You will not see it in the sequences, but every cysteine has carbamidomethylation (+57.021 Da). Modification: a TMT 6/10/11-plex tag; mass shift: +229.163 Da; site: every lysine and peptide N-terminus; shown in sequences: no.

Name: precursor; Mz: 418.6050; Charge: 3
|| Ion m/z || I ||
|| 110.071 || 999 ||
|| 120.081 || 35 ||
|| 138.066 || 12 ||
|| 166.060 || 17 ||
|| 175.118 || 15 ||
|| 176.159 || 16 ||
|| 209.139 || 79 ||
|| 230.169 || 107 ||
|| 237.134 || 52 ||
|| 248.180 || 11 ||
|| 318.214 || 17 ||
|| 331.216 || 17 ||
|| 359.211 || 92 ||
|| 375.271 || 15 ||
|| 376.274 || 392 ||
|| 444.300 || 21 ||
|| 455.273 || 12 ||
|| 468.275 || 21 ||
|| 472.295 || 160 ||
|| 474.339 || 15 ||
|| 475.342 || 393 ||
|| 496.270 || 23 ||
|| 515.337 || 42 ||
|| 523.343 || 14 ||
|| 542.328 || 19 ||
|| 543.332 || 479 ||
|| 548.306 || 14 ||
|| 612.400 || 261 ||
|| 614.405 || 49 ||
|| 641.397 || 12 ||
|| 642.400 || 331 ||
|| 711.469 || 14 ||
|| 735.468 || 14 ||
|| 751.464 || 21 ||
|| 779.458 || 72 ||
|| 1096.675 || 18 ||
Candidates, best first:
#1 ELAVHVK (confident, 99%)
PTMs: only the fixed ones; Calculated mass: 1252.7909 Da; Explained intensity: 92%; Order taken from the database: none
Fragment matches: 110.07 = imm. H, 209.14 = internal VH-CO, 230.17 = tag ion, 237.13 = internal VH, 331.22 = a1, 359.21 = b1, 376.27 = y1, 444.30 = a2, 472.30 = b2, 475.34 = y2, 515.34 = a3, 543.33 = b3, 612.40 = y3, 614.41 = a4, 642.40 = b4, 711.47 = y4, 751.46 = a5, 779.46 = b5

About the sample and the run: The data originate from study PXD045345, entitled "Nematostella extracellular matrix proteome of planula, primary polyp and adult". The material is from Nematostella vectensis. Experimental condition: material: decellularized mesoglea (extracellular matrix). Proteins were cut into peptides with trypsin. The mass spectrometer used for acquisition was Q Exactive.